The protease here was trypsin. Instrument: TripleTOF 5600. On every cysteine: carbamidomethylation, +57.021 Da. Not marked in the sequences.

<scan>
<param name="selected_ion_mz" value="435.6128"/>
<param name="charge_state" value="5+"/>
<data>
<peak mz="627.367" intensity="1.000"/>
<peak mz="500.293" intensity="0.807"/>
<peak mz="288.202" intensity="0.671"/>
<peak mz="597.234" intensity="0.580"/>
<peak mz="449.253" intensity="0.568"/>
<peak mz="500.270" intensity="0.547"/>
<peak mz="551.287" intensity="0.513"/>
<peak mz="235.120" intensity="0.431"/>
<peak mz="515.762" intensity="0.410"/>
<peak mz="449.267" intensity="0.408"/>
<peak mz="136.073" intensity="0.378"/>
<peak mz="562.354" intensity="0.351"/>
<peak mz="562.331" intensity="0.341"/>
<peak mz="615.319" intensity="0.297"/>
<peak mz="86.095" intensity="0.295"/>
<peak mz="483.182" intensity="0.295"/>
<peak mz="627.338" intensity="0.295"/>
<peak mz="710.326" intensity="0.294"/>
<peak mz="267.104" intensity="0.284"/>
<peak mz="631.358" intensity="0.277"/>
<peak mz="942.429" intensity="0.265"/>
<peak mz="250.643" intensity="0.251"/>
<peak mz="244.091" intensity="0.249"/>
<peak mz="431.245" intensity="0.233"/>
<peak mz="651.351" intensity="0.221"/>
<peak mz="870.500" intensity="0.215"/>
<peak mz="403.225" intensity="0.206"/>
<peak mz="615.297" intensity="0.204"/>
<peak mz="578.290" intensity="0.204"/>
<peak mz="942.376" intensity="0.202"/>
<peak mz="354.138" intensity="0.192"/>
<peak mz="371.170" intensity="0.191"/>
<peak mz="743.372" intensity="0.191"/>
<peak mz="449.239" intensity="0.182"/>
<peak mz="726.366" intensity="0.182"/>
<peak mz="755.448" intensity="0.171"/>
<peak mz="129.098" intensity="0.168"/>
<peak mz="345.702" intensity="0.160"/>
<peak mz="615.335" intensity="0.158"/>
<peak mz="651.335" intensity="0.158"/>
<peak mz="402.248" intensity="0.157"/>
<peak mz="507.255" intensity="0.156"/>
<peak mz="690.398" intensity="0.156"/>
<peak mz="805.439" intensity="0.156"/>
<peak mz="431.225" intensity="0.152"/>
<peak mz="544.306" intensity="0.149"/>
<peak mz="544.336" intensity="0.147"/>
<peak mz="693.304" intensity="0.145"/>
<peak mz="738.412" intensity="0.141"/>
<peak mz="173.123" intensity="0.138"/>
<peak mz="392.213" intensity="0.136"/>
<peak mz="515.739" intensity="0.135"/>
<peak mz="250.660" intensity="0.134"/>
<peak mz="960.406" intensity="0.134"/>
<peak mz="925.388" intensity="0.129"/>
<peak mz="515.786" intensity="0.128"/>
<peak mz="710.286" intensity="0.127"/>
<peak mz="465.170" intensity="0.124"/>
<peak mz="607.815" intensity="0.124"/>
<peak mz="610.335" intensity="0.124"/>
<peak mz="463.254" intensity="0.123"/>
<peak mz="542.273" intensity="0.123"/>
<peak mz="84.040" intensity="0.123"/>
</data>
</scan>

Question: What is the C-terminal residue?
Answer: R = arginine.

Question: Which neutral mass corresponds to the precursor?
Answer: 2173.028 Da [(m/z − 1.00728) × 5].

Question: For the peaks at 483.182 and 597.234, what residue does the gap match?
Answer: Measured gap 114.052 versus residue mass 114.043: a match to asparagine (N).

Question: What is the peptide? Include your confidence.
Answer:
  HESENLYSIACDKPQQVR (almost certain, 99%)

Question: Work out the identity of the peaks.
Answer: immonium L/I at 86.095; immonium Y at 136.073; b2 at 267.104; b3 at 354.138; y3 at 402.248; b4-H2O at 465.170; b4 at 483.182; y8-NH3++ at 507.255; y8++ at 515.762; y9-H2O++ at 542.273; y9++ at 551.287; b5 at 597.234; y10++ at 607.815; y5-NH3 at 610.335; y5 at 627.367; y11++ at 651.335; b12++ at 710.286; y6-NH3 at 738.412; y6 at 755.448; b16-NH3++ at 942.429; b8 at 960.406

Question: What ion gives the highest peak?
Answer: The signal at m/z 627.367 is annotated y5: the last 5 residues (PQQVR), charge 1+.

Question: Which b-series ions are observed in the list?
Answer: b2, b3, b4, b5, b8 and b12.

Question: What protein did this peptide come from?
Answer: Collagen alpha-2(VI) chain (COL6A2, P12110), residues 767 to 784.

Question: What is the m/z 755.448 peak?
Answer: m/z 755.448 is labelled y6, which refers to the last 6 residues (KPQQVR), charge 1+.